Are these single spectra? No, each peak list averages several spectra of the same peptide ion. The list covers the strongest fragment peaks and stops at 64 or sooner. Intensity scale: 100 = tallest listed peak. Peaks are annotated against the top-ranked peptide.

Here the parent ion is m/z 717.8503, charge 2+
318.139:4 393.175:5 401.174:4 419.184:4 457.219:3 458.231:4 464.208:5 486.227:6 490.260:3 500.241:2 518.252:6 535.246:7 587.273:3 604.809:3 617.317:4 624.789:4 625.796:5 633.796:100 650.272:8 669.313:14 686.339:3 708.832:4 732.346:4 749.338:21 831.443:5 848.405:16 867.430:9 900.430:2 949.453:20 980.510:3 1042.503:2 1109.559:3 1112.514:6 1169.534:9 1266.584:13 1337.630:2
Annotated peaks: 318.14 = PGY internal, 393.18 = y3, 419.18 = PGYT internal, 458.23 = a5, 464.21 = y4, 486.23 = b5, 518.25 = PGYTV internal, 535.25 = y5, 587.27 = b6, 617.32 = PGYTVV internal, 624.79 = y12-H2O^2, 633.80 = y12^2, 650.27 = y6, 669.31 = y13^2, 686.34 = b7, 708.83 = parent-H2O^2, 749.34 = y7, 848.41 = y8, 900.43 = b9, 949.45 = y9, 1042.50 = b11, 1112.51 = y10, 1169.53 = y11, 1266.58 = y12, 1337.63 = y13
Assignment: PAPGYTVVDAAMDK
Estimated confidence: high, 99%
Mods: none
Molecular formula: C63H99N15O21S
Theoretical neutral mass: 1433.6861 Da
Share of listed intensity explained: 86%
Cleavages seen: 11 of 13
Residues the ladder does not order: M12-K14

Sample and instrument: Organism: Zea mays. Fragmentation used: CID.